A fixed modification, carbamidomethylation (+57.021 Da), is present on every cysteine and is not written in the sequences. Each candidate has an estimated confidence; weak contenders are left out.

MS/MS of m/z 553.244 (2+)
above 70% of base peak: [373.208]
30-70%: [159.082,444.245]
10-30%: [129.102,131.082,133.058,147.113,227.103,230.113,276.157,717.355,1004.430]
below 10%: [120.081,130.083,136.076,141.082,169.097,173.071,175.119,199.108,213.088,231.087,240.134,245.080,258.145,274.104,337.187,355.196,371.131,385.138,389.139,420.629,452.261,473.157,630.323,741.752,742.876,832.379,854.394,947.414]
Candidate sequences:
1. TGDDSWAPEK	0.99
PTMs: none | Intensity explained: 62% | Bonds covered: 9 of 9 | Residues the ladder does not order: none
Peak annotations:
mz,ion
373.208,y3
444.245,y4
227.103,internal-PE
131.082,a2
147.113,y1
276.157,y2
717.355,y6
129.102,y1-18
1004.430,y9
832.379,y7
947.414,y8
199.108,internal-PE-28
258.145,y2-18
274.104,b3
630.323,y5
355.196,y3-18
169.097,internal-AP

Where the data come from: Species of origin: Cercospora armoraciae. This study characterises the proteins in droplet exudate produced by the horseradish leaf spot pathogen Cercospora armoraciae grown on potato dextrose agar, to explore the exudate's possible role in virulence. A single pooled exudate sample was analysed by shotgun proteomics, with no comparison groups. Sample conditions: material: hyphal exudate droplets; medium: potato dextrose agar; time: 20 days growth. Proteins were cut into peptides with trypsin. For these measurements the instrument was Orbitrap Fusion Lumos.